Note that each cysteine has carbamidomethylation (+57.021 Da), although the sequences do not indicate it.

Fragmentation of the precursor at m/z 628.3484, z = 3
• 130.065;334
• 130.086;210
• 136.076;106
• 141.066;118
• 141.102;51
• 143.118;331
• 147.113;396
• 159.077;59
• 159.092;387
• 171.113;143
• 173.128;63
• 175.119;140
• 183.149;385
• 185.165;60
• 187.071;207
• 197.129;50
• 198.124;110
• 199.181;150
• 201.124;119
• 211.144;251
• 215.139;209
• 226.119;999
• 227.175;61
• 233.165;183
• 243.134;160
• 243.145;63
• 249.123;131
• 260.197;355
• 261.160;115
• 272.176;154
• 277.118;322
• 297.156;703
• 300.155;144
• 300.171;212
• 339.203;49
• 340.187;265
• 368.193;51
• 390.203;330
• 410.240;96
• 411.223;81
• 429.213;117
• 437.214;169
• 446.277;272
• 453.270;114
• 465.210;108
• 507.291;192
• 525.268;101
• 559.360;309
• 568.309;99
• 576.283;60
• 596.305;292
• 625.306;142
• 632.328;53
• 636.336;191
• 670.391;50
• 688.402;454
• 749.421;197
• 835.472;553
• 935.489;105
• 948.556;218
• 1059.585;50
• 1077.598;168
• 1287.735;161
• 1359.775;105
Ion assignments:
| m/z | ion |
|---|---|
| 147.113 | y1 +K |
| 260.197 | y2 +L |
| 446.277 | y3 +W |
| 559.360 | y4 +L |
| 688.402 | y5 +E |
| 835.472 | y6 +F |
| 948.556 | y7 +L |
| 1077.598 | y8 +E |
| 1287.735 | y10 +PI |
| 187.071 | b2 +AD |
| 300.155 | b3 +L |
| 525.268 | b5 +PQ |
| 596.305 | b6 +A |
| 935.489 | b9 +PIE |
| 130.086 | y1-NH3 |
| 670.391 | y5-H2O |
| 1059.585 | y8-H2O |
| 159.077 | a2 |
| 568.309 | a6 |
| 297.156 | int PQA |
| 339.203 | int LPQ |
| 340.187 | int PIE |
| 390.203 | int ELF |
| 410.240 | int LPQA |
| 411.223 | int APIE |
| 429.213 | int ELW |
| 453.270 | int PIEL |
| 507.291 | int PQAPI |
| 576.283 | int FELW |
| 636.336 | int PQAPIE |
| 159.092 | Imm-W |
Matches: {"ADLPQAPIELFELWLK": "99%"}
Modified residues: none; Molecular formula: C91H139N19O24; Calculated mass: 1882.0240 Da; Precursor mass error: -0.4 ppm; Share of listed intensity explained: 54%; Cleavages seen: 12 of 15

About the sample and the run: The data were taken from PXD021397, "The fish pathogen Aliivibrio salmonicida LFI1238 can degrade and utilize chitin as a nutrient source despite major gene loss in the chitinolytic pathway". Sample: Aliivibrio salmonicida LFI1238. Sample conditions: strain: LFI1238; medium: minimal medium with 1% beta-chitin as sole carbon source; time: mid-exponential phase. Protein cleavage by trypsin. Tandem mass spectra were obtained on Q Exactive by means of HCD fragmentation.